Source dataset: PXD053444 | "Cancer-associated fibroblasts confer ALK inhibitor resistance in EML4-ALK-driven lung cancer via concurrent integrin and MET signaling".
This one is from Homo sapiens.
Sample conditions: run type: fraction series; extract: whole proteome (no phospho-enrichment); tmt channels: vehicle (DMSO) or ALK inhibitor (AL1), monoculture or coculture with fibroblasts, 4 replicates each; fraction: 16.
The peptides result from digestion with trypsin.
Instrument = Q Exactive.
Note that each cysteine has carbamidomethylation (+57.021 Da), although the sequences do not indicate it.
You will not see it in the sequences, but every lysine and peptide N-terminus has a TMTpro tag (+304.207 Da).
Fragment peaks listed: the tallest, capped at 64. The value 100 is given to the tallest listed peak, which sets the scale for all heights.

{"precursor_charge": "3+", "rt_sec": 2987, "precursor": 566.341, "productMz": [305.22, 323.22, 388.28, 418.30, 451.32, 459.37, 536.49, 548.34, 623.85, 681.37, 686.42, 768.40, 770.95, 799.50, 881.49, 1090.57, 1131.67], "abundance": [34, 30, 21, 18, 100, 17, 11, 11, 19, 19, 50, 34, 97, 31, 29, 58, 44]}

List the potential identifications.
IREILSDDK - near certain, 99%

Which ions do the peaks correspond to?
305.22 = cleaved tag | 418.30 = b1 | 451.32 = y1 | 548.34 = y2-18 | 623.85 = b8^2 | 681.37 = y3 | 686.42 = b3-17 | 768.40 = y4 | 799.50 = b4-17 | 881.49 = y5 | 1131.67 = b7

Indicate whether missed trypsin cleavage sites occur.
After R2; 1 in total.